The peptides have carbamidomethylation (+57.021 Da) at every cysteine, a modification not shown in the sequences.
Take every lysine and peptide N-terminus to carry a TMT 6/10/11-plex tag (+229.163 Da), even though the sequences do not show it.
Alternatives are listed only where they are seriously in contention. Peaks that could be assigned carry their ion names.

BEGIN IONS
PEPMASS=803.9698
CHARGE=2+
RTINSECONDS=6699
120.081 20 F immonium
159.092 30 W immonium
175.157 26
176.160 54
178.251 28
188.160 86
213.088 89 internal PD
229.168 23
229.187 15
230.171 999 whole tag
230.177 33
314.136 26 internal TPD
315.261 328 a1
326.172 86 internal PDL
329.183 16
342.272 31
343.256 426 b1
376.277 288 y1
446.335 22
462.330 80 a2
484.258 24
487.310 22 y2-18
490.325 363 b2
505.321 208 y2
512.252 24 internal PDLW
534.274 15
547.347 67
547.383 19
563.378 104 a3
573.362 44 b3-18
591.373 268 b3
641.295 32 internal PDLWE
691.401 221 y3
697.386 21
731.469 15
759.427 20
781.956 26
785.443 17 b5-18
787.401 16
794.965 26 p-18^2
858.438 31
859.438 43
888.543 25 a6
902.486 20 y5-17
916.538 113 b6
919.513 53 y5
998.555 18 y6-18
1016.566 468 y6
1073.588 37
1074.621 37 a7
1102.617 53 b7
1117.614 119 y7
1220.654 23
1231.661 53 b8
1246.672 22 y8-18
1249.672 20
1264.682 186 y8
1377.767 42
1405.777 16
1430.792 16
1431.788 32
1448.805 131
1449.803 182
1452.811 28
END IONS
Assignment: IFTPDLWEK
Estimated probability: 99%
Molecular formula: C72[13C]8H121N13[15N]2O19
Calculated monoisotopic mass: 1605.9172 Da
Bonds covered: 7 of 8
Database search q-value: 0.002
Protein match: Phosphoribosylformylglycinamidine cyclo-ligase (purM, B8FP03)
Location: 197-205
Organism: Desulfitobacterium hafniense
Precursor neutral mass: 1605.925 Da
Order taken from the database: D5-L6

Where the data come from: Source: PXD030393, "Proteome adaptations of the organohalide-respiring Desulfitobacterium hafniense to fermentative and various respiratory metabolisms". The material is from Desulfitobacterium hafniense DCB-2. Recorded for this sample: strain: DCB-2; material: cells; extract: OFF-Gel peptide fraction; fraction: 02. The protein sample was treated with trypsin for digestion. Fragmentation: HCD; instrument: Orbitrap Fusion Lumos.